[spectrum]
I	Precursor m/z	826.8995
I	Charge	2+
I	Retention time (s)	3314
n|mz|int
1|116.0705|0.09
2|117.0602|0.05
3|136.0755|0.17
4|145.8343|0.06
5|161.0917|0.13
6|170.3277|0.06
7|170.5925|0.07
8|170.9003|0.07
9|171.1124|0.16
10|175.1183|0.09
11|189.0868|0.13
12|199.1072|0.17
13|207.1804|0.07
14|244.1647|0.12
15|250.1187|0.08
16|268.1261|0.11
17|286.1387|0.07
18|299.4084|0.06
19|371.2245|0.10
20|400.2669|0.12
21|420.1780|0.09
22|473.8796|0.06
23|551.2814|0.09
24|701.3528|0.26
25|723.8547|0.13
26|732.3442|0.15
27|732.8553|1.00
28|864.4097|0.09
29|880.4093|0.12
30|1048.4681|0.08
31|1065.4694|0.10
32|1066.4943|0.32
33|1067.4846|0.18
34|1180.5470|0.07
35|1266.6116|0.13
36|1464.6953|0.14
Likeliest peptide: STPTSIW[Oxidation]YGEDRPK
P(correct): 70%
Neutral mass: 1651.784 Da
Assignments:
732.8553 → y12(2+)
1066.4943 → y8
701.3528 → y6
136.0755 → Y immonium
199.1072 → internal TP
171.1124 → internal TP-CO
1464.6953 → y12
161.0917 → a2
1266.6116 → y10
723.8547 → y12-H2O(2+)
189.0868 → b2
244.1647 → y2
400.2669 → y3
268.1261 → b3-H2O
864.4097 → y7
1048.4681 → y8-H2O
286.1387 → b3

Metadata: organism=Marchantia polymorpha. Recorded for this sample: run type: fraction series; material: thallus with rhizoids; pooled conditions: Tak-1, Tak-2, Mpfer-1, Mpmri-1; extract: strong cation exchange fractionation; fraction: SCX fraction 8. The proteins had been digested by trypsin. Tandem mass spectra were obtained on Q Exactive Plus by means of HCD fragmentation.